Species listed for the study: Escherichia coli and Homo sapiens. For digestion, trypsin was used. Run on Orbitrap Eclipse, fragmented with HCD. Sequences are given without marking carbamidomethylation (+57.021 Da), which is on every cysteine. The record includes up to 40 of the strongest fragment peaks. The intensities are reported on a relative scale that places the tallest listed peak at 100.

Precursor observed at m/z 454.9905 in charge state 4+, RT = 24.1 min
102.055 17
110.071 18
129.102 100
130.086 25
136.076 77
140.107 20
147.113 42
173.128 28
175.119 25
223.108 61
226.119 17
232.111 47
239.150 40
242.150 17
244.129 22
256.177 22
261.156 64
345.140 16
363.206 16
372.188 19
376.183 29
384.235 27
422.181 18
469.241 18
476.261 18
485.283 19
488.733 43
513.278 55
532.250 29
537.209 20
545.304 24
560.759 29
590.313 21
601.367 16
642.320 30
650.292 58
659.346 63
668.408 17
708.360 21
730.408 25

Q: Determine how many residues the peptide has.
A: Residue count: 15.

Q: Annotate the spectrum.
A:
ion	m/z
y1	147.113
y2	261.156
y3	376.183
y5	590.313
b2	256.177
b3	384.235
b4	513.278
b5	642.320
y1-H2O	129.102
y1-NH3	130.086
y2-NH3	244.129
y12-H2O²⁺	708.360
b2-NH3	239.150
a4	485.283
int. SEQ	345.140
imm(E)	102.055

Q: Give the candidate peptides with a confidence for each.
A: VRQEESEQIKTLN(+0.98)NK [0.95]

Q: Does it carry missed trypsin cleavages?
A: 2 left uncut: after R2 and K10.

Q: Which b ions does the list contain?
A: b2, b3, b4 and b5.